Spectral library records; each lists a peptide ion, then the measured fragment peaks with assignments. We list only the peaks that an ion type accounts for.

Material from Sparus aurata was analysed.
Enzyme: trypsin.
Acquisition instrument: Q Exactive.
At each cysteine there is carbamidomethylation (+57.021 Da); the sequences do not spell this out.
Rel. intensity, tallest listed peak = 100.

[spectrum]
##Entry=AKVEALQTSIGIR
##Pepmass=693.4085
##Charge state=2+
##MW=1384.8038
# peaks
- [101.071, 47] "immonium Q"
- [102.055, 29] "immonium E"
- [175.118, 51] "y1"
- [183.112, 14] "b2-NH3"
- [200.138, 86] "b2"
- [281.196, 23] "b3-H2O"
- [282.180, 14] "b3-NH3"
- [299.206, 36] "b3"
- [300.155, 14] "int(VEA)"
- [345.223, 22] "y3"
- [428.247, 17] "b4"
- [545.339, 17] "y5"
- [646.385, 38] "y6"
- [657.886, 19] "y12++"
- [774.442, 61] "y7"
- [887.525, 61] "y8"
- [958.562, 67] "y9"
- [1087.605, 100] "y10"
- [1186.672, 92] "y11"
Conf.: 0.99

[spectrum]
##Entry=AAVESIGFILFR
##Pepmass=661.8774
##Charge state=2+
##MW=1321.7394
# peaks
- [102.055, 17] "immonium E"
- [115.087, 19] "a2"
- [120.081, 43] "immonium F"
- [143.081, 32] "b2"
- [143.117, 11] "int(AV-CO)"
- [158.092, 4] "y1-NH3"
- [171.112, 12] "int(AV)"
- [173.128, 11] "int(SI-CO)"
- [175.118, 29] "y1"
- [199.180, 5] "int(IL-CO)"
- [201.123, 23] "int(SI)"
- [227.175, 4] "int(IL)"
- [229.118, 27] "int(VE)"
- [242.149, 34] "b3"
- [298.139, 10] "int(VES-H2O)"
- [300.155, 6] "int(AVE)"
- [305.160, 7] "y2-NH3"
- [316.149, 10] "int(VES)"
- [318.180, 8] "int(IGF)"
- [322.186, 13] "y2"
- [343.196, 5] "a4"
- [371.191, 7] "b4"
- [418.243, 7] "y3-NH3"
- [435.270, 14] "y3"
- [440.212, 7] "b5-H2O"
- [548.354, 14] "y4"
- [695.421, 16] "y5"
- [752.443, 100] "y6"
- [865.526, 31] "y7"
- [952.558, 69] "y8"
- [1063.590, 8] "y9-H2O"
- [1081.600, 53] "y9"
- [1180.670, 8] "y10"
Conf.: 0.99

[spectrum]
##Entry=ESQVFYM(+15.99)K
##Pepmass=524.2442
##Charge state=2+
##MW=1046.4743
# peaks
- [84.045, 58] "immonium E-H2O"
- [84.081, 69] "immonium K-NH3"
- [101.071, 100] "immonium Q"
- [102.055, 45] "a1"
- [104.053, 13] "immonium M"
- [120.081, 47] "immonium F"
- [129.102, 89] "y1-H2O"
- [130.086, 37] "y1-NH3"
- [136.075, 54] "immonium Y"
- [147.112, 66] "y1"
- [189.087, 21] "a2"
- [199.071, 32] "b2-H2O"
- [230.149, 26] "y2-CH4SO"
- [294.147, 44] "y2"
- [327.129, 83] "b3-H2O"
- [345.139, 9] "b3"
- [393.212, 20] "y3-CH4SO"
- [426.197, 12] "b4-H2O"
- [457.210, 40] "y3"
- [540.281, 37] "y4-CH4SO"
- [604.278, 48] "y4"
- [639.348, 17] "y5-CH4SO"
- [703.346, 20] "y5"
Conf.: 0.99

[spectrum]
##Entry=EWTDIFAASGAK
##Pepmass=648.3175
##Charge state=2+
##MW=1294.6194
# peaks
- [102.055, 27] "a1"
- [120.081, 80] "immonium F"
- [129.102, 58] "y1-H2O"
- [130.086, 25] "y1-NH3"
- [147.112, 43] "y1"
- [159.091, 22] "immonium W"
- [189.087, 12] "int(TD-CO)"
- [201.123, 35] "y2-NH3"
- [217.081, 22] "int(TD)"
- [218.149, 11] "y2"
- [275.170, 20] "y3"
- [288.133, 51] "a2"
- [298.118, 55] "b2-H2O"
- [316.129, 13] "b2"
- [362.202, 37] "y4"
- [399.165, 12] "b3-H2O"
- [433.239, 33] "y5"
- [504.276, 46] "y6"
- [514.191, 20] "b4-H2O"
- [651.344, 100] "y7"
- [764.429, 31] "y8"
- [879.454, 37] "y9"
- [980.502, 49] "y10"
Conf.: 0.99

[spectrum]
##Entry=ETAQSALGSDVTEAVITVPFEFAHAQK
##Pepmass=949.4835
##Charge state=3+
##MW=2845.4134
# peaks
- [197.128, 5] "int(VP)"
- [200.102, 11] "int(AQ)"
- [201.123, 3] "int(VT)"
- [213.086, 9] "b2-H2O"
- [215.138, 4] "int(IT)"
- [231.097, 8] "b2"
- [269.124, 4] "int(AQS-H2O)"
- [284.123, 9] "b3-H2O"
- [287.134, 3] "int(AQS)"
- [301.150, 9] "int(TAQ)"
- [302.134, 8] "b3"
- [346.208, 4] "y3"
- [401.202, 4] "int(VTEA)"
- [412.181, 10] "b4-H2O"
- [430.192, 4] "b4"
- [483.266, 12] "y4"
- [499.214, 6] "b5-H2O"
- [537.771, 12] "y9++"
- [554.302, 8] "y5"
- [570.250, 7] "b6-H2O"
- [588.261, 8] "b6"
- [683.332, 6] "b7-H2O"
- [684.318, 4] "b7-NH3"
- [701.347, 7] "b7"
- [729.333, 8] "int(PFEFAH)"
- [741.339, 5] "b8-NH3"
- [977.480, 5] "y8"
- [1056.525, 4] "y9-H2O"
- [1057.514, 4] "y9-NH3"
- [1059.491, 5] "b11"
- [1074.533, 100] "y9"
- [1173.601, 18] "y10"
- [1274.650, 31] "y11"
- [1360.619, 5] "b14"
- [1387.734, 26] "y12"
- [1486.801, 10] "y13"
- [1557.840, 7] "y14"
- [1787.928, 4] "y16"
- [1788.932, 4] "y16 M+1"
Conf.: 0.90